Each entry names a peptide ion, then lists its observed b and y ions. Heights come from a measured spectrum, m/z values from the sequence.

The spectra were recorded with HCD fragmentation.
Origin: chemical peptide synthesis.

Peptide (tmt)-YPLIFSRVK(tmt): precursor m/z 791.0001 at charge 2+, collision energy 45
- 376.276|64 y1
- 393.234|100 b1
- 475.344|37 y2
- 490.286|17 b2
- 553.832|3 b7++
- 594.887|9 y8++
- 603.370|38 b3
- 631.445|6 y3
- 716.454|22 b4
- 718.477|10 y4
- 863.523|8 b5
- 865.546|13 y5
- 950.555|5 b6
- 978.630|11 y6
- 1091.714|9 y7
- 1106.656|3 b7
- 1188.767|79 y8

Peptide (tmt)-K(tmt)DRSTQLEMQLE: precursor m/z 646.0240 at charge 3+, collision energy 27
- 148.060|21 y1
- 261.145|26 y2
- 294.218|1 b1++
- 351.731|4 b2++
- 389.203|2 y3
- 523.822|1 b5++
- 587.851|4 b6++
- 644.393|8 b7++
- 708.914|43 b8++
- 774.434|37 b9++
- 838.464|100 b10++
- 895.006|13 b11++

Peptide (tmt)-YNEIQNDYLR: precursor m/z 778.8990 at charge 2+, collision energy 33
- 175.119|57 y1
- 288.203|7 y2
- 393.234|21 b1
- 451.266|100 y3
- 507.276|7 b2
- 636.319|50 b3
- 749.403|36 b4
- 808.395|14 y6
- 877.462|21 b5
- 921.479|21 y7
- 991.505|7 b6
- 1106.532|71 b7
- 1164.564|21 y9
- 1269.595|7 b8

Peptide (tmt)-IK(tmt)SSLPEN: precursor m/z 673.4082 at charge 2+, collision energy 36
- 133.061|5 y1
- 262.103|9 y2
- 343.254|15 b1
- 359.156|38 y3
- 437.792|100 b4++
- 494.334|76 b5++
- 607.381|42 b7++
- 700.512|9 b2
- 787.544|8 b3
- 874.576|49 b4
- 987.660|41 b5
- 1003.562|10 y7

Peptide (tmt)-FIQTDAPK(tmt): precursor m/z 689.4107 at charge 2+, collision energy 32
- 376.276|22 y1
- 377.239|53 b1
- 473.328|66 y2
- 490.323|38 b2
- 544.366|100 y3
- 618.381|28 b3
- 659.393|16 y4
- 719.429|11 b4
- 760.440|25 y5
- 834.456|99 b5
- 888.499|28 y6
- 905.493|33 b6
- 1001.583|26 y7

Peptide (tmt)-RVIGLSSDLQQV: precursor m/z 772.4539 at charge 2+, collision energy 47
- 118.086|10 y1
- 246.145|3 y2
- 386.271|34 b1
- 428.284|10 b6++
- 471.800|7 b7++
- 485.340|5 b2
- 529.314|100 b8++
- 585.856|3 b9++
- 598.424|4 b3
- 655.445|11 b4
- 768.529|6 b5
- 855.561|4 b6
- 942.593|5 b7
- 1057.620|55 b8
- 1170.704|2 b9

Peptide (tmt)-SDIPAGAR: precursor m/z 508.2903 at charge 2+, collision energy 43
- 175.119|63 y1
- 246.156|4 y2
- 303.178|6 y3
- 317.202|7 b1
- 374.215|4 y4
- 432.229|100 b2
- 471.267|27 y5
- 545.313|55 b3
- 584.352|83 y6
- 642.366|8 b4
- 699.378|6 y7
- 713.403|9 b5
- 770.425|15 b6

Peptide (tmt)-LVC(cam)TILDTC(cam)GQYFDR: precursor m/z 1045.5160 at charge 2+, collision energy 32
- 175.119|76 y1
- 290.146|5 y2
- 343.254|100 b1
- 437.214|6 y3
- 442.323|54 b2
- 600.278|8 y4
- 602.353|29 b3
- 703.401|39 b4
- 728.336|4 y5
- 785.358|11 y6
- 816.485|38 b5
- 929.569|26 b6
- 945.388|8 y7
- 1044.596|46 b7
- 1145.644|8 b8
- 1161.463|20 y9
- 1274.547|25 y10
- 1305.674|3 b9
- 1362.696|4 b10
- 1387.631|13 y11
- 1488.679|16 y12
- 1490.754|8 b11
- 1648.709|27 y13
- 1653.818|1 b12
- 1747.778|23 y14
- 1915.913|8 b14

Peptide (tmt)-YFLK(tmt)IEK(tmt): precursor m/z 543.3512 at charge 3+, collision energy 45
- 376.276|70 y1
- 393.234|94 b1
- 488.334|14 y4++
- 505.318|71 y2
- 505.826|24 b4++
- 540.302|83 b2
- 544.876|18 y5++
- 562.368|7 b5++
- 618.402|100 y3
- 626.889|6 b6++
- 653.386|44 b3
- 975.660|6 y4

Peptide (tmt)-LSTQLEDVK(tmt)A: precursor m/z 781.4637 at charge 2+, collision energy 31
- 343.254|57 b1
- 430.286|29 b2
- 447.313|36 y2
- 531.334|14 b3
- 546.381|100 y3
- 659.393|29 b4
- 661.408|29 y4
- 736.940|43 b9++
- 790.451|29 y5
- 901.519|14 b6
- 903.535|14 y6
- 1016.546|50 b7
- 1115.615|7 b8
- 1132.641|7 y8
- 1219.673|21 y9

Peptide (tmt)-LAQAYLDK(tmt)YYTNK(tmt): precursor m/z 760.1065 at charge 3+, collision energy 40
- 343.254|100 b1
- 376.276|93 y1
- 414.291|70 b2
- 542.350|78 b3
- 591.366|49 y3
- 613.387|66 b4
- 637.879|64 y6++
- 681.413|16 b8++
- 695.393|9 y7++
- 751.935|11 y8++
- 754.430|50 y4
- 762.945|13 b9++
- 776.450|45 b5
- 833.466|11 y9++
- 844.477|8 b10++
- 868.985|9 y10++
- 889.534|19 b6
- 895.000|3 b11++
- 917.493|43 y5
- 933.014|7 y11++
- 952.022|4 b12++
- 968.533|19 y12++
- 1004.561|64 b7
- 1274.751|7 y6
- 1389.778|8 y7
- 1502.862|6 y8

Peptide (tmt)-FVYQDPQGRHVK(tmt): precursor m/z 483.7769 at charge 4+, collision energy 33
- 350.884|27 y7+++
- 376.276|6 y1
- 377.239|10 b1
- 389.226|2 y8+++
- 413.266|11 y5++
- 475.344|2 y2
- 476.307|46 b2
- 477.296|24 y6++
- 525.822|100 y7++
- 583.336|19 y8++
- 612.403|2 y3
- 639.370|25 b3
- 647.365|7 y9++
- 729.378|1 b10++
- 767.429|3 b4
- 882.456|10 b5